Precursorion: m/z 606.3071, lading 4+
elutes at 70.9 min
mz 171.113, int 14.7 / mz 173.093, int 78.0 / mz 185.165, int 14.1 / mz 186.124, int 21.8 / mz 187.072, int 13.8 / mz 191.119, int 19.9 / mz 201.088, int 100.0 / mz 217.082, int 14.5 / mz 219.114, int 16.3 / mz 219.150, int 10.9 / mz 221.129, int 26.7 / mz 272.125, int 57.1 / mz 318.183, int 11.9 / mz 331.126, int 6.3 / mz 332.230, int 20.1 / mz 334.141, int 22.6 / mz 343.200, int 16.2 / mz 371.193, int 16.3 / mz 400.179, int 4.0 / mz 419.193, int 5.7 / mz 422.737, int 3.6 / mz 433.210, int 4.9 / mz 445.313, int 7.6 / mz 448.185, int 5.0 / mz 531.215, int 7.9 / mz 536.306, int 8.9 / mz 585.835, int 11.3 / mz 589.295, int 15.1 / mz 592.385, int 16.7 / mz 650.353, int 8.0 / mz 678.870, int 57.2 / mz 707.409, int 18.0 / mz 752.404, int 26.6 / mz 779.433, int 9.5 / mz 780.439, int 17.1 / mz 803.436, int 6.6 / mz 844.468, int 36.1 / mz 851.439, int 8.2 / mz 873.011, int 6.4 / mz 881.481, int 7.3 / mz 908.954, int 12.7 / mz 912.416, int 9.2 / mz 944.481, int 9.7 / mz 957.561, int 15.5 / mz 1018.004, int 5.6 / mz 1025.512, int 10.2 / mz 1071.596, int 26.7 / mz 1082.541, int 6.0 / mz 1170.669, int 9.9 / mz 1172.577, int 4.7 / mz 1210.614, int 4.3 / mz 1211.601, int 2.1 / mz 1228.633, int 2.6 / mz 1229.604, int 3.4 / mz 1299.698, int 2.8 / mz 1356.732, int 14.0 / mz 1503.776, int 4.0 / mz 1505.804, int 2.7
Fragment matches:
  171.11 int AV
  173.09 a2
  186.12 int GK
  187.07 int AD
  191.12 int FA-CO
  201.09 b2
  219.11 int FA
  272.13 b3
  318.18 int AVF
  331.13 int DNT
  332.23 y3
  334.14 int FAD
  343.20 a4
  371.19 b4
  422.74 y7 2+
  433.21 int VFAD
  445.31 y4
  448.19 int FADN
  536.31 y9 2+
  585.84 y10 2+
  589.30 b6
  592.39 y5
  650.35 y11 2+
  678.87 y12 2+
  707.41 y6
  752.40 y13 2+
  844.47 y7
  851.44 y15-NH3 2+
  908.95 y16-NH3 2+
  957.56 y8
  1018.00 y18-NH3 2+
  1071.60 y9
  1170.67 y10
  1211.60 p 2+
  1299.70 y11
  1356.73 y12
Proposed peptide: AEAVFADNTFGEVNLHDFIGKK (confidence 0.99)
Mods: none
Elemental formula: C110H164N28O34
Calculated mass: 2421.1965 Da
Error: +1.2 ppm
Share of listed intensity explained: 80%
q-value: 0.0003
Source protein: 2-Cys peroxiredoxin (tpx1, Q9N699)
Position in protein: 14-35
Taxon: Plasmodium falciparum
Measured neutral mass: 2421.199 Da
Order not fixed by the main ion series: A1-E2, F5-A6, D7-T9, G20-K22

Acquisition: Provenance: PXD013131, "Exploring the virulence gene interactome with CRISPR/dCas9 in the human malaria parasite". Biological source: Plasmodium falciparum 3D7. Sample details: strain: 3D7. Cleavage enzyme: trypsin. Run on Q Exactive HF-X, fragmented with HCD.